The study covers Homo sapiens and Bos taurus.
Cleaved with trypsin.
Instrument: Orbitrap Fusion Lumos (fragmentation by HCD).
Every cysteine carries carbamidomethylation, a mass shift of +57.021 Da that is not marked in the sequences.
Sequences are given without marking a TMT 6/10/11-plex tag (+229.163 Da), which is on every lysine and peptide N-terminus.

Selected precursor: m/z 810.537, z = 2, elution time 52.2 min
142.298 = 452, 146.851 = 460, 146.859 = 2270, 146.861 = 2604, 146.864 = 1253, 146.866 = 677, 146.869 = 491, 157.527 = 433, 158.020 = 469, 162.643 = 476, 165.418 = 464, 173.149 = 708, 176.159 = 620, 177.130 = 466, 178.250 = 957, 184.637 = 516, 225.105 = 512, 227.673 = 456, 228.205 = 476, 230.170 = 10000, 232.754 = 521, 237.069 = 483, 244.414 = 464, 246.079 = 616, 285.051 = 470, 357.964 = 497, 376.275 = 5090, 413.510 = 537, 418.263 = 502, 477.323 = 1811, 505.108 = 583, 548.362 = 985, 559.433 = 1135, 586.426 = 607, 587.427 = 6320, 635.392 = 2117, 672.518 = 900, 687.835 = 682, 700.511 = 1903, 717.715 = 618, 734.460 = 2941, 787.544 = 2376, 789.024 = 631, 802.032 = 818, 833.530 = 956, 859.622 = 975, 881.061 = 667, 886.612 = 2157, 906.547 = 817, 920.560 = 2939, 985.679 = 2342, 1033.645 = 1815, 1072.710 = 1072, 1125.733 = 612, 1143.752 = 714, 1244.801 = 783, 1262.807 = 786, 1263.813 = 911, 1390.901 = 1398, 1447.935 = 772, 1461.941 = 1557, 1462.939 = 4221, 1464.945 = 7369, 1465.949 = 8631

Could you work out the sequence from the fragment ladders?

The precursor sits at m/z 810.537 with charge 2+, so the neutral mass is 1619.059 Da.

y-ion ladder, read starting at the C-terminus, from H2O plus a proton (19.018):
y1 376.275: +357.257 = K(+229.16)
y2 477.323: +101.048 = T
y3 548.362: +71.039 = A
y4 635.392: +87.030 = S
y5 734.460: +99.068 = V
y6 833.530: +99.070 = V
y7 920.560: +87.030 = S
y8 1033.645: +113.085 = L/I
From the last y ion to the whole peptide (MH+): 586.42 = K(+229.16) with the terminal +229.16

Starting from a proton (1.007), the b series reads from the N-terminus:
b1 587.427: +586.420 = K(+229.16) with the terminal +229.16
b2 700.511: +113.084 = L/I
b3 787.544: +87.033 = S
b4 886.612: +99.068 = V
b5 985.679: +99.067 = V
b6 1072.710: +87.031 = S
b7 1143.752: +71.042 = A
b8 1244.801: +101.049 = T
Spacing between the final b ion and MH+ minus water: 357.26 = K(+229.16)

The matched sequence, KISVVSATK, has a theoretical mass of 1619.059 Da. Caveat: nothing in these steps tells L from I.

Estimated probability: 0.99
Peak assignments: 230.170 whole tag; 376.275 y1; 477.323 y2; 548.362 y3; 559.433 a1; 587.427 b1; 635.392 y4; 672.518 a2; 700.511 b2; 734.460 y5; 787.544 b3; 833.530 y6; 886.612 b4; 920.560 y7; 985.679 b5; 1033.645 y8; 1072.710 b6; 1125.733 b7-18; 1143.752 b7; 1244.801 b8